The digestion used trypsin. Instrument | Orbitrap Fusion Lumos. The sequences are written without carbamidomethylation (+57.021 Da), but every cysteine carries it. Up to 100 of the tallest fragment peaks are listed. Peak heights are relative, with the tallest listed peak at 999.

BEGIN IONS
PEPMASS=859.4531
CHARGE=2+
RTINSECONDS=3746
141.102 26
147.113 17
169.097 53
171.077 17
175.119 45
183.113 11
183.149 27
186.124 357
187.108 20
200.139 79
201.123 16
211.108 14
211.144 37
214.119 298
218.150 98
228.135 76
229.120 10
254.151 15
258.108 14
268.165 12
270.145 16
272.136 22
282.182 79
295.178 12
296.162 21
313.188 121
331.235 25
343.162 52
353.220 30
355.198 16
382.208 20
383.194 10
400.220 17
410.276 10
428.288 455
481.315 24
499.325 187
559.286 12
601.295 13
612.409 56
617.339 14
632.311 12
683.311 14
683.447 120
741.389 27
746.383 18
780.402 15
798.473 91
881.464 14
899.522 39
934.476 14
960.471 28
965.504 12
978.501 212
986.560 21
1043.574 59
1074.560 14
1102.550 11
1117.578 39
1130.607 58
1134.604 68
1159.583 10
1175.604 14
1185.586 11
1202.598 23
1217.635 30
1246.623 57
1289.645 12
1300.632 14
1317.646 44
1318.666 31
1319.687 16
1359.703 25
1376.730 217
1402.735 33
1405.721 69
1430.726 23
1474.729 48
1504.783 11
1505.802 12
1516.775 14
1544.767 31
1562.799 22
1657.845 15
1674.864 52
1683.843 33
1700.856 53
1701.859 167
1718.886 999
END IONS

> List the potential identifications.
NVVSTSSGSTN(deam)AIAPLAK [0.99]

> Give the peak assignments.
y1 at 147.113 | y2 at 218.150 | y3 at 331.235 | y4 at 428.288 | y5 at 499.325 | y6 at 612.409 | y7 at 683.447 | y8 at 798.473 | y9 at 899.522 | y10 at 986.560 | y11 at 1043.574 | y12 at 1130.607 | y13 at 1217.635 | y15 at 1405.721 | y16 at 1504.783 | b2 at 214.119 | b3 at 313.188 | b4 at 400.220 | y2-H2O at 200.139 | y2-NH3 at 201.123 | y4-H2O at 410.276 | b3-H2O at 295.178 | b3-NH3 at 296.162 | b4-H2O at 382.208 | b4-NH3 at 383.194 | a2 at 186.124 | internal AP-CO at 141.102 | internal AP at 169.097 | internal PL-CO at 183.149 | internal VS at 187.108 | internal PL at 211.144 | internal IAP at 282.182 | internal AIAP at 353.220